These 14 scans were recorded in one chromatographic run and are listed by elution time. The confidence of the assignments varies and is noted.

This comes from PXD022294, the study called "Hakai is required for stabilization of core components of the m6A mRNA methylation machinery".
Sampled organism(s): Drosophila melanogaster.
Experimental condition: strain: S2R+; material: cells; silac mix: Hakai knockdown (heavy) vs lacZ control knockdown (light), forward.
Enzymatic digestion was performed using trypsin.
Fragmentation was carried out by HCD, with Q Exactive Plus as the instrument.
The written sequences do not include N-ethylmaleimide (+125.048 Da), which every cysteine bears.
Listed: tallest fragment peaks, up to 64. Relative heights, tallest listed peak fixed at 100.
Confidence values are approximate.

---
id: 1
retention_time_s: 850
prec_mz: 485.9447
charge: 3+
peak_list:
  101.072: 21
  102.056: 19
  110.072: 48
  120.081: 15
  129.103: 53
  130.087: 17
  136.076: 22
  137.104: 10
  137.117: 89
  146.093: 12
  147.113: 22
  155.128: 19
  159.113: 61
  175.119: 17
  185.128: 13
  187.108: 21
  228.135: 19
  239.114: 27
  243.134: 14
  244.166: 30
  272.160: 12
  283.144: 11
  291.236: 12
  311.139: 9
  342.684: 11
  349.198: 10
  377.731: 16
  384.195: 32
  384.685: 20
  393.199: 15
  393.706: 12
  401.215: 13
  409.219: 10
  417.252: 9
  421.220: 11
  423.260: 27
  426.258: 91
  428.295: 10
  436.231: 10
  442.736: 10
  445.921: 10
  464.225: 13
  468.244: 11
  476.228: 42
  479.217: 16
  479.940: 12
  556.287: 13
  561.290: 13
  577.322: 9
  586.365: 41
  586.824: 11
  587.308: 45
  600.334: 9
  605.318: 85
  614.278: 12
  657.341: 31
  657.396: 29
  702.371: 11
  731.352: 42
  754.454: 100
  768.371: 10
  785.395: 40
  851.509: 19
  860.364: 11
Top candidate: K[+8.0142]FYGTPPASAHK[+8.0142]K[+8.0142]
ID confidence: 0.99
Explained intensity: 47%
Measured neutral mass: 1454.812 Da
Ion assignments:
  110.072 immonium H
  120.081 immonium F
  136.076 immonium Y
  137.117 y(1)-H2O
  155.128 y(1)
  291.236 y(2)
  342.684 b(6)-H2O++
  377.731 y(7)++
  417.252 y(8)-H2O++
  426.258 y(8)++
  428.295 y(3)
  464.225 int(PASAH)
  479.940 parent-H2O+++
  577.322 a(5)
  586.365 y(5)
  586.824 y(11)++
  587.308 b(5)-H2O
  600.334 int(PASAHK[+8.0142])
  605.318 b(5)
  657.396 y(6)
  702.371 b(6)
  754.454 y(7)
  851.509 y(8)

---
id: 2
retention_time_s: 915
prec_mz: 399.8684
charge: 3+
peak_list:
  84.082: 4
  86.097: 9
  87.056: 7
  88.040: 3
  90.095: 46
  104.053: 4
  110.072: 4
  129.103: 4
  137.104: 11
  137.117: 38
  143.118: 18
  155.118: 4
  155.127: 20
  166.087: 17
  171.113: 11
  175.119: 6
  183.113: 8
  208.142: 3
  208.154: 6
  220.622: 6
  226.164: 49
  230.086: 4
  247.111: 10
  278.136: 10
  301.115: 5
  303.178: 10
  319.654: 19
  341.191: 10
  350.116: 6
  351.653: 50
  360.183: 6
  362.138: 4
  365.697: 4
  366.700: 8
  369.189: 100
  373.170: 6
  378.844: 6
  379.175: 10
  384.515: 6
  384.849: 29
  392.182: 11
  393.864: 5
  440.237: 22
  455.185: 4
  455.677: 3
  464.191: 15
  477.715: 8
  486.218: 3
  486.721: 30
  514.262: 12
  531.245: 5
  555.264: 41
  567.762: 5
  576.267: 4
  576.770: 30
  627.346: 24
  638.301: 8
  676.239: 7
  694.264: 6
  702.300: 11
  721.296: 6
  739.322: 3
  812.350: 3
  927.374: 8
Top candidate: CR[+10.0083]PNDK[+8.0142]DAK[+8.0142]
ID confidence: 0.45
Measured neutral mass: 1196.583 Da
Ion assignments:
  87.056 immonium N
  88.040 immonium D
  137.117 y(1)-H2O
  155.127 y(1)
  208.154 y(2)-H2O
  226.164 y(2)
  341.191 y(3)
  393.864 parent-H2O+++
  477.715 b(7)-H2O++
  486.721 b(7)++
  721.296 b(5)

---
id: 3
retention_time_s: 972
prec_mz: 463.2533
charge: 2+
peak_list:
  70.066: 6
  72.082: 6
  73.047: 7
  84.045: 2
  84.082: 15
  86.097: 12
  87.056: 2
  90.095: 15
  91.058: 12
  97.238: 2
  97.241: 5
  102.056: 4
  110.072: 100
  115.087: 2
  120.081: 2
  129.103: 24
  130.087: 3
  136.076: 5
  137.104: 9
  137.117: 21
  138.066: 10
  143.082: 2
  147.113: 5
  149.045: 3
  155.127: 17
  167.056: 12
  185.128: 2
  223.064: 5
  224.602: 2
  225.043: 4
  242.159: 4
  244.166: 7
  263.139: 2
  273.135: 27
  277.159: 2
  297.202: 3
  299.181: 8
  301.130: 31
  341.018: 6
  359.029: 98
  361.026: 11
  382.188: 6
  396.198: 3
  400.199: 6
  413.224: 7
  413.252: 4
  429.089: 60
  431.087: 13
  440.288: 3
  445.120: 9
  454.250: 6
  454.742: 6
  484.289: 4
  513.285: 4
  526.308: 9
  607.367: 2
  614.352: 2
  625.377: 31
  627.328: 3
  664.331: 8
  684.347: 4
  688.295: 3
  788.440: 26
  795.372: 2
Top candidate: HYVLNGSK[+8.0142]
ID confidence: 0.99
Explained intensity: 47%
Measured neutral mass: 924.492 Da
Ion assignments:
  72.082 immonium V
  86.097 immonium L/I
  87.056 immonium N
  110.072 immonium H
  136.076 immonium Y
  137.117 y(1)-H2O
  155.127 y(1)
  242.159 y(2)
  263.139 int(YV)
  273.135 a(2)
  299.181 y(3)
  301.130 b(2)
  382.188 b(3)-H2O
  396.198 y(4)-NH3
  400.199 b(3)
  413.224 y(4)
  454.250 parent-H2O++
  454.742 parent-NH3++
  513.285 b(4)
  526.308 y(5)
  607.367 y(6)-H2O
  625.377 y(6)
  627.328 b(5)
  684.347 b(6)
  788.440 y(7)

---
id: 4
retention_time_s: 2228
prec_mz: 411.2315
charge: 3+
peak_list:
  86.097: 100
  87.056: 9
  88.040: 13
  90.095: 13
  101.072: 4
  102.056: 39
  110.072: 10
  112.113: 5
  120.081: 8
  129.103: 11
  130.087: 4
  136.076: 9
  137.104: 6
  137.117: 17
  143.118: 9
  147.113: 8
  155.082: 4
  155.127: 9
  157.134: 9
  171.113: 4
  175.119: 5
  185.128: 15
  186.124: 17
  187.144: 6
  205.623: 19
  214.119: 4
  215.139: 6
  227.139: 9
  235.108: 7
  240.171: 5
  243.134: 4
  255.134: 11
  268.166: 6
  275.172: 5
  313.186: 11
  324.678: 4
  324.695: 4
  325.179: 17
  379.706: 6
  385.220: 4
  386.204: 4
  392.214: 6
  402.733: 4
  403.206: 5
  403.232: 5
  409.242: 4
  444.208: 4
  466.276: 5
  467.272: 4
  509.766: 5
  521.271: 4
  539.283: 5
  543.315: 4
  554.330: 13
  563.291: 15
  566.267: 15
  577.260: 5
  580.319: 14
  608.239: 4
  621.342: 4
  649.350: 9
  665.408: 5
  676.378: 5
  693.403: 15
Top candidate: K[+8.0142]ITDNLEPGAR[+10.0083]
ID confidence: 0.99
Explained intensity: 45%
Measured neutral mass: 1230.673 Da
Ion assignments:
  86.097 immonium L/I
  87.056 immonium N
  88.040 immonium D
  102.056 immonium E
  185.128 y(1)
  205.623 y(4)++
  313.186 y(3)
  444.208 int(ITDN)
  466.276 b(4)
  521.271 y(5)-H2O
  539.283 y(5)
  563.291 b(5)-NH3
  580.319 b(5)
  665.408 a(6)
  676.378 b(6)-NH3
  693.403 b(6)

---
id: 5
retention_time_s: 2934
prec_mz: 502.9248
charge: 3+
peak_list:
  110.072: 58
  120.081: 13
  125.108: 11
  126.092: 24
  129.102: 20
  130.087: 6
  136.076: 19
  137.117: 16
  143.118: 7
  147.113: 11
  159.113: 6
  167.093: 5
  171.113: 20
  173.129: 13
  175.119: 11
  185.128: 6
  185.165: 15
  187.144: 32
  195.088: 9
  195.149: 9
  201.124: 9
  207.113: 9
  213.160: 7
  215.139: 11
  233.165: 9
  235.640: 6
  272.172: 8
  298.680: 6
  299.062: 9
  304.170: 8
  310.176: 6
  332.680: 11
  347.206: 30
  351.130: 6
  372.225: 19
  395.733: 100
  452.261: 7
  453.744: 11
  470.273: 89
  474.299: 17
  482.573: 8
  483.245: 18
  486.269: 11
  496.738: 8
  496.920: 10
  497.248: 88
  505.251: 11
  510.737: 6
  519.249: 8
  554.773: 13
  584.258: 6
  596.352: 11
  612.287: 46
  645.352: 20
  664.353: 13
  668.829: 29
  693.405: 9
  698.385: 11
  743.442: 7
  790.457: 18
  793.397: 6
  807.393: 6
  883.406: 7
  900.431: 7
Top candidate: [+42.0106]-KIDSDLEGHPTPR
ID confidence: 0.90
Explained intensity: 46%
Measured neutral mass: 1505.753 Da
Ion assignments:
  110.072 immonium H
  143.118 a(1)
  167.093 int(GH-CO)
  171.113 b(1)
  175.119 y(1)
  195.088 int(GH)
  235.640 y(4)++
  272.172 y(2)
  304.170 y(5)++
  332.680 y(6)++
  452.261 y(4)-H2O
  453.744 y(8)++
  470.273 y(4)
  496.920 parent-H2O+++
  497.248 parent-NH3+++
  510.737 b(9)-NH3++
  519.249 b(9)++
  554.773 y(10)++
  584.258 b(5)-NH3
  612.287 y(11)++
  664.353 y(6)
  668.829 y(12)++
  793.397 y(7)
  883.406 b(8)-NH3
  900.431 b(8)

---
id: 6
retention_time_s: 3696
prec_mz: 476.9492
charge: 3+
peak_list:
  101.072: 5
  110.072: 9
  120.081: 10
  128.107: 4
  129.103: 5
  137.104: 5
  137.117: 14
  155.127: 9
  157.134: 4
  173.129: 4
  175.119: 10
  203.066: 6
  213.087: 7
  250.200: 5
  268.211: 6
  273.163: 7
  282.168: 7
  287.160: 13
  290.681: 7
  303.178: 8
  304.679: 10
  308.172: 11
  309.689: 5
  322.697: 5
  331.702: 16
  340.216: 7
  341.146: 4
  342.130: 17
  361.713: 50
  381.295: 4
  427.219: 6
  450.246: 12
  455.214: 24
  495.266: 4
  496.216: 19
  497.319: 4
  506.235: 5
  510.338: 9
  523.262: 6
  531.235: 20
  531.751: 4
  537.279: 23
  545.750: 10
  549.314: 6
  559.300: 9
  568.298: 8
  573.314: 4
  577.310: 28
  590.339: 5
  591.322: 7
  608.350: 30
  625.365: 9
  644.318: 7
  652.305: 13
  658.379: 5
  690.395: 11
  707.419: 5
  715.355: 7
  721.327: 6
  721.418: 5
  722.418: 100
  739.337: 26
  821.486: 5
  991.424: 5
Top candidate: IK[+8.0142]ETQVPDEIIK[+8.0142]
ID confidence: 0.99
Explained intensity: 47%
Measured neutral mass: 1427.826 Da
Ion assignments:
  101.072 immonium Q
  137.117 y(1)-H2O
  155.127 y(1)
  250.200 b(2)
  268.211 y(2)
  304.679 b(5)++
  342.130 int(PDE)
  361.713 y(6)++
  381.295 y(3)
  455.214 int(PDEI)
  495.266 int(K[+8.0142]ETQ)
  510.338 y(4)
  568.298 int(PDEII)
  590.339 b(5)-H2O
  591.322 b(5)-NH3
  608.350 b(5)
  625.365 y(5)
  658.379 y(11)++
  690.395 b(6)-NH3
  707.419 b(6)
  722.418 y(6)
  821.486 y(7)

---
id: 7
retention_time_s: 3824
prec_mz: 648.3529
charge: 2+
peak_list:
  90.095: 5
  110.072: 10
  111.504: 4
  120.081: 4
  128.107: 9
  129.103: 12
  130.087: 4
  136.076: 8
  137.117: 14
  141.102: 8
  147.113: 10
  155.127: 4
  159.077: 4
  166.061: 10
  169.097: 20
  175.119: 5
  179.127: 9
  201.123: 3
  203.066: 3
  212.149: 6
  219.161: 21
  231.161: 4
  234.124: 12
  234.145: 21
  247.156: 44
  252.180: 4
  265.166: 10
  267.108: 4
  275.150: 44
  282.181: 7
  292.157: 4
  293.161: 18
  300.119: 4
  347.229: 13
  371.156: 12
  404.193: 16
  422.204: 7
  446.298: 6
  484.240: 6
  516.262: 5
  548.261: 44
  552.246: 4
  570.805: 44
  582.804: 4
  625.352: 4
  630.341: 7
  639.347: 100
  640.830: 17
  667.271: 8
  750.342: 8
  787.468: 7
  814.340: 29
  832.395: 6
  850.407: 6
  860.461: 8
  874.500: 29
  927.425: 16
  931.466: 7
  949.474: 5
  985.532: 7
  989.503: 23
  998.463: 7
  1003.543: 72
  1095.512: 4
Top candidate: [+42.0106]-IHESGANVVLSK
ID confidence: 0.80
Measured neutral mass: 1294.691 Da
Ion assignments:
  110.072 immonium H
  128.107 a(1)
  129.103 y(1)-H2O
  130.087 y(1)-NH3
  147.113 y(1)
  201.123 int(LS)
  234.145 y(2)
  265.166 a(2)
  267.108 int(HE)
  275.150 b(2)-H2O
  293.161 b(2)
  347.229 y(3)
  404.193 b(3)-H2O
  422.204 b(3)
  446.298 y(4)
  570.805 y(11)++
  639.347 parent-H2O++
  787.468 y(8)
  832.395 b(8)-H2O
  850.407 b(8)
  874.500 y(9)
  931.466 b(9)-H2O
  949.474 b(9)
  985.532 y(10)-H2O
  1003.543 y(10)

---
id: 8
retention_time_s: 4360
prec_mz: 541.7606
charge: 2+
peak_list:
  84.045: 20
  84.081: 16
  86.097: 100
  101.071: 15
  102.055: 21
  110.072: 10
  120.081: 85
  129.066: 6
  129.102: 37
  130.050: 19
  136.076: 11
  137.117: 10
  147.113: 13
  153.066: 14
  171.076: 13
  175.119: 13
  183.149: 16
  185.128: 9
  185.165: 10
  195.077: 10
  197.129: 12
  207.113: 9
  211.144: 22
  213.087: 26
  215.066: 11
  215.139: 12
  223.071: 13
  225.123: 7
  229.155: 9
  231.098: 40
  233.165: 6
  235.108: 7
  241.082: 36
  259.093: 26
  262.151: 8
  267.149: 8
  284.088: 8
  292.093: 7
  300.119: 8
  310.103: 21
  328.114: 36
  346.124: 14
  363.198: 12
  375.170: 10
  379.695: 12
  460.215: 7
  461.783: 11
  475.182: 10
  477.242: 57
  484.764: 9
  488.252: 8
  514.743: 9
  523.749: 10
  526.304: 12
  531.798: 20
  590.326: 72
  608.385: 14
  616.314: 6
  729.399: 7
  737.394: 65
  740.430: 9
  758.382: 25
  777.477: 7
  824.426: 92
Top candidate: [+42.0106]-DTSFLNTSR
ID confidence: 0.90
Explained intensity: 55%
Measured neutral mass: 1081.507 Da
Ion assignments:
  86.097 immonium L/I
  120.081 immonium F
  130.050 a(1)
  175.119 y(1)
  207.113 int(SF-CO)
  231.098 a(2)
  235.108 int(SF)
  241.082 b(2)-H2O
  259.093 b(2)
  262.151 y(2)
  328.114 b(3)-H2O
  346.124 b(3)
  363.198 y(3)
  460.215 y(4)-NH3
  475.182 b(4)-H2O
  477.242 y(4)
  590.326 y(5)
  737.394 y(6)
  824.426 y(7)

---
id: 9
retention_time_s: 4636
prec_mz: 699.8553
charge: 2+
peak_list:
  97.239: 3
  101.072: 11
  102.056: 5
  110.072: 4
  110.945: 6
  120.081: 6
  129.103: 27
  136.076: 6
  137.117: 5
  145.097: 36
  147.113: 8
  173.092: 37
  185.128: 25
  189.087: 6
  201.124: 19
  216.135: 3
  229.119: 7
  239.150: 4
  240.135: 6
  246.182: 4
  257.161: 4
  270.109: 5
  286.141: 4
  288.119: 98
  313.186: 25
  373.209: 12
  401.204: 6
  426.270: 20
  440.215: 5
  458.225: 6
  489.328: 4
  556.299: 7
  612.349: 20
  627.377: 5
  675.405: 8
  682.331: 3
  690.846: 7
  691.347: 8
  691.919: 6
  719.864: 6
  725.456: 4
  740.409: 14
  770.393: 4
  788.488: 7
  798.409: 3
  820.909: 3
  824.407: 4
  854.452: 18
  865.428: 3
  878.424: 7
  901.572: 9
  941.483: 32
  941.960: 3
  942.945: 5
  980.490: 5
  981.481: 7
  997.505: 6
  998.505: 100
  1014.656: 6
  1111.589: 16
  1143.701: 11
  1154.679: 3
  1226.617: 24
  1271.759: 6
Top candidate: TADLGSNQWLQR[+10.0083]
ID confidence: 0.99
Explained intensity: 73%
Measured neutral mass: 1397.696 Da
Ion assignments:
  101.072 immonium Q
  145.097 a(2)
  173.092 b(2)
  185.128 y(1)
  201.124 int(DL-CO)
  229.119 int(DL)
  270.109 b(3)-H2O
  286.141 int(DLG)
  288.119 b(3)
  313.186 y(2)
  373.209 a(4)
  401.204 b(4)
  426.270 y(3)
  440.215 b(5)-H2O
  458.225 b(5)
  556.299 y(9)++
  612.349 y(4)
  690.846 parent-H2O++
  691.347 parent-NH3++
  740.409 y(5)
  854.452 y(6)
  941.483 y(7)
  980.490 y(8)-H2O
  981.481 y(8)-NH3
  998.505 y(8)
  1111.589 y(9)
  1226.617 y(10)

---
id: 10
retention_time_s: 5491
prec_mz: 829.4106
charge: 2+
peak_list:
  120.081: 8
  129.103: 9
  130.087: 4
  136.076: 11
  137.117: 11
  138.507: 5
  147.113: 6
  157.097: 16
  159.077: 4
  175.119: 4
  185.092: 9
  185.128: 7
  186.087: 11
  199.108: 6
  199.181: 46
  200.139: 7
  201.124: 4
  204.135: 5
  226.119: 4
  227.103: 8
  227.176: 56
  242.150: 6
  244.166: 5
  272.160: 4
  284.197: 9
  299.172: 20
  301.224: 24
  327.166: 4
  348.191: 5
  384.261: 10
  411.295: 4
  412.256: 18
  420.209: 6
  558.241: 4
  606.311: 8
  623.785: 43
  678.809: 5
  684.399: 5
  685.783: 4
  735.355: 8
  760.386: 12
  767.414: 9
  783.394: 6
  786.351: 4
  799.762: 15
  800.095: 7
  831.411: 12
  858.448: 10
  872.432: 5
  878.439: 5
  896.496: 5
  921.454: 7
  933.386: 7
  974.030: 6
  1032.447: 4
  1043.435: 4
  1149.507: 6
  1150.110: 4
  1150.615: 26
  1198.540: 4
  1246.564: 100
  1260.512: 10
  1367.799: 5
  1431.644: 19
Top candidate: ILGQPCSVESVTN[+0.9840]GK
ID confidence: 0.95
Explained intensity: 55%
Measured neutral mass: 1656.807 Da
Ion assignments:
  129.103 y(1)-H2O
  130.087 y(1)-NH3
  147.113 y(1)
  186.087 int(GQ)
  199.181 a(2)
  201.124 int(VT)
  204.135 y(2)
  226.119 int(QP)
  227.176 b(2)
  284.197 b(3)
  299.172 int(LGQ)
  384.261 a(4)
  412.256 b(4)
  420.209 y(4)
  606.311 y(6)
  623.785 y(11)++
  678.809 y(12)-H2O++
  735.355 y(7)
  921.454 y(9)
  1149.507 y(10)
  1246.564 y(11)
  1431.644 y(13)

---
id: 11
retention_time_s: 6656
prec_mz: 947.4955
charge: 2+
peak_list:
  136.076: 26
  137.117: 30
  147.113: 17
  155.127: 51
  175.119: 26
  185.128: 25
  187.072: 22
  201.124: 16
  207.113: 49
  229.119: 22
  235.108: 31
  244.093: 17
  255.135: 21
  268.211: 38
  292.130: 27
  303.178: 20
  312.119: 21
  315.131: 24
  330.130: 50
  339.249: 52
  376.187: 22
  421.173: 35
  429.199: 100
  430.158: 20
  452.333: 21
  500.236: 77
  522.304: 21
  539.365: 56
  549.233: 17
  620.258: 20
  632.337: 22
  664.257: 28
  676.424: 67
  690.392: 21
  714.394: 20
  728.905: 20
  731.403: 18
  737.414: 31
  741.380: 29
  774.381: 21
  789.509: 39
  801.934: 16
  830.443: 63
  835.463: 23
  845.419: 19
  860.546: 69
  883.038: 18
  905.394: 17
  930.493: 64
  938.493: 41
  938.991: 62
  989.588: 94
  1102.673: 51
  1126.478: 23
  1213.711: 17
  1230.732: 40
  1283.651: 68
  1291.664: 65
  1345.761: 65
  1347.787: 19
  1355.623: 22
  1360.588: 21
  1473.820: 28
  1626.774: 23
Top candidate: SFGEQDQLEALHSLAIK[+8.0142]
ID confidence: 0.99
Explained intensity: 60%
Measured neutral mass: 1892.976 Da
Ion assignments:
  137.117 y(1)-H2O
  155.127 y(1)
  185.128 int(AL)
  187.072 int(GE)
  201.124 int(SL)
  207.113 a(2)
  235.108 b(2)
  244.093 int(QD)
  268.211 y(2)
  292.130 b(3)
  315.131 int(GEQ)
  339.249 y(3)
  421.173 b(4)
  430.158 int(GEQD)
  452.333 y(4)
  539.365 y(5)
  549.233 b(5)
  664.257 b(6)
  676.424 y(6)
  728.905 y(13)-NH3++
  737.414 y(13)++
  789.509 y(7)
  801.934 y(14)++
  830.443 y(15)++
  860.546 y(8)
  905.394 b(8)
  938.493 parent-H2O++
  938.991 parent-NH3++
  989.588 y(9)
  1102.673 y(10)
  1213.711 y(11)-NH3
  1230.732 y(11)
  1345.761 y(12)
  1355.623 b(12)
  1473.820 y(13)
  1626.774 b(15)

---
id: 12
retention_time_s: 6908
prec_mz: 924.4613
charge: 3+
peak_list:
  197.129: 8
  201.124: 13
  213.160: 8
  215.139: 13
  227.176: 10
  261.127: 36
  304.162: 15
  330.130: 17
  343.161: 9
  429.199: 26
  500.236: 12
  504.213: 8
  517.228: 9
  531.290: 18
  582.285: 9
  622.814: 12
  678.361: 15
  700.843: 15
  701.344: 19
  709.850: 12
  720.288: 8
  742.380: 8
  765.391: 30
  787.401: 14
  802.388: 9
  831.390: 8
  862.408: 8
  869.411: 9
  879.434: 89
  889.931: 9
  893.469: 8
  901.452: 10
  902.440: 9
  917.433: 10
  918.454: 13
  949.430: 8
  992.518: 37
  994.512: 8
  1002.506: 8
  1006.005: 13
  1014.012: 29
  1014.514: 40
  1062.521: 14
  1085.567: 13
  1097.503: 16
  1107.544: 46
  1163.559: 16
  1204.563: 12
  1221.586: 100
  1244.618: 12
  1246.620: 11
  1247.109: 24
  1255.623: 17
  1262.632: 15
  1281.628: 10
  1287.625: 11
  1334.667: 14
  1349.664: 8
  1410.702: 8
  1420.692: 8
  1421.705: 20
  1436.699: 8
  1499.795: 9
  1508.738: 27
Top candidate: IM[+15.9949]QDTDTKITVSSINDINSFNLER as its M+1 isotope
ID confidence: 0.99
Explained intensity: 66%
Measured neutral mass: 2770.362 Da (M+1 peak)
Ion assignments:
  197.129 b(2)-CH4SO
  201.124 int(TV)
  215.139 int(IT)
  261.127 b(2)
  304.162 y(2)
  343.161 int(IND)
  504.213 b(4)
  531.290 y(4)
  582.285 b(10)++
  622.814 b(11)-H2O++
  678.361 y(5)
  709.850 b(13)-H2O++
  720.288 b(6)
  765.391 y(6)
  862.408 y(7)-NH3
  879.434 y(7)
  889.931 b(16)++
  918.454 parent-NH3+++
  949.430 b(8)
  992.518 y(8)
  1062.521 b(9)
  1107.544 y(9)
  1163.559 b(10)
  1204.563 y(10)-NH3
  1221.586 y(10)
  1244.618 b(11)-H2O
  1246.620 y(22)-H2O++
  1247.109 y(22)-NH3++
  1255.623 y(22)++
  1262.632 b(11)
  1334.667 y(11)
  1349.664 b(12)
  1421.705 y(12)
  1436.699 b(13)
  1508.738 y(13)

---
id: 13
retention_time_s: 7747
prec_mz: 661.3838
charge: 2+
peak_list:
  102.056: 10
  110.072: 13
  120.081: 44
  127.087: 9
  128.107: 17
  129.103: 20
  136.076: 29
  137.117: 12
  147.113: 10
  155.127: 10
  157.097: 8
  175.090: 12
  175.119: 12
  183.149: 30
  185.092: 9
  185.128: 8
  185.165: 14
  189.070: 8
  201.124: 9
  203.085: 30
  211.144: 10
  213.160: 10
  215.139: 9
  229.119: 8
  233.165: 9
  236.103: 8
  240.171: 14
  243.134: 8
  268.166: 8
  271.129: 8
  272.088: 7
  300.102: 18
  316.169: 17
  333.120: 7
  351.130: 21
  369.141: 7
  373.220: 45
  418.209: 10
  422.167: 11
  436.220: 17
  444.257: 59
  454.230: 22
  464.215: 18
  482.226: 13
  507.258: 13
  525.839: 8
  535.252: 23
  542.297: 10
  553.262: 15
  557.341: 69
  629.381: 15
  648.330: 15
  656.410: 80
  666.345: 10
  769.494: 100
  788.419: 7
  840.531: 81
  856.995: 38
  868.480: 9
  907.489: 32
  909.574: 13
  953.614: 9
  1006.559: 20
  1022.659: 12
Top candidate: [+42.0106]-GDGPIALVLAPTR
ID confidence: 0.40
Measured neutral mass: 1320.753 Da
Ion assignments:
  175.119 y(1)
  183.149 int(PI-CO)
  185.128 int(IA)
  185.165 int(LV-CO)
  211.144 int(PI)
  213.160 int(LV)
  268.166 int(GPI)
  272.088 b(3)
  351.130 b(4)-H2O
  369.141 b(4)
  373.220 y(3)
  444.257 y(4)
  454.230 a(5)
  464.215 b(5)-H2O
  482.226 b(5)
  525.839 y(10)++
  535.252 b(6)-H2O
  553.262 b(6)
  557.341 y(5)
  648.330 b(7)-H2O
  656.410 y(6)
  666.345 b(7)
  769.494 y(7)
  840.531 y(8)
  953.614 y(9)

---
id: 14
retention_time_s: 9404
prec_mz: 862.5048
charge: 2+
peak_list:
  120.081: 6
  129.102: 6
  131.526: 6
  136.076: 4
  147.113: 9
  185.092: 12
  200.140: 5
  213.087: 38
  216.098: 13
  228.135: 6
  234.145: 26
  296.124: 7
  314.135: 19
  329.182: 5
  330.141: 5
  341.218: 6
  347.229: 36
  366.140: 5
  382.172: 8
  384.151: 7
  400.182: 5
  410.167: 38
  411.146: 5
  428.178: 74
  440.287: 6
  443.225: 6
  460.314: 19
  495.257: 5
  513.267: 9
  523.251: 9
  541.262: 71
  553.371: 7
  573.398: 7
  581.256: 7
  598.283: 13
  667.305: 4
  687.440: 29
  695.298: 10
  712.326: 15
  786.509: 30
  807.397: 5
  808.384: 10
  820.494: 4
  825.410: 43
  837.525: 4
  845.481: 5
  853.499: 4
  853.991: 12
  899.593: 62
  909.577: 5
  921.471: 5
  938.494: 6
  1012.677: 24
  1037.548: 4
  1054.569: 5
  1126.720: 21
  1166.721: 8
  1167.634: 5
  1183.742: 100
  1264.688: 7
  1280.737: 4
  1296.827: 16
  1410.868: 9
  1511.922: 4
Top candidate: [+26.0157]-ADTNLGNILVNLILSK
ID confidence: 0.60
Measured neutral mass: 1722.995 Da
Ion assignments:
  129.102 y(1)-H2O
  147.113 y(1)
  185.092 a(2)
  200.140 int(NL-CO)
  213.087 b(2)
  216.098 int(TN)
  228.135 int(NL)
  234.145 y(2)
  296.124 b(3)-H2O
  314.135 b(3)
  329.182 int(TNL)
  341.218 int(NIL)
  347.229 y(3)
  400.182 a(4)
  410.167 b(4)-H2O
  428.178 b(4)
  440.287 int(NILV)
  460.314 y(4)
  513.267 a(5)
  523.251 b(5)-H2O
  541.262 b(5)
  573.398 y(5)
  581.256 b(6)-NH3
  598.283 b(6)
  687.440 y(6)
  695.298 b(7)-NH3
  712.326 b(7)
  786.509 y(7)
  807.397 b(8)-H2O
  808.384 b(8)-NH3
  825.410 b(8)
  853.499 parent-H2O++
  853.991 parent-NH3++
  899.593 y(8)
  921.471 b(9)-NH3
  938.494 b(9)
  1012.677 y(9)
  1126.720 y(10)
  1166.721 y(11)-NH3
  1183.742 y(11)
  1264.688 b(12)
  1296.827 y(12)
  1410.868 y(13)
  1511.922 y(14)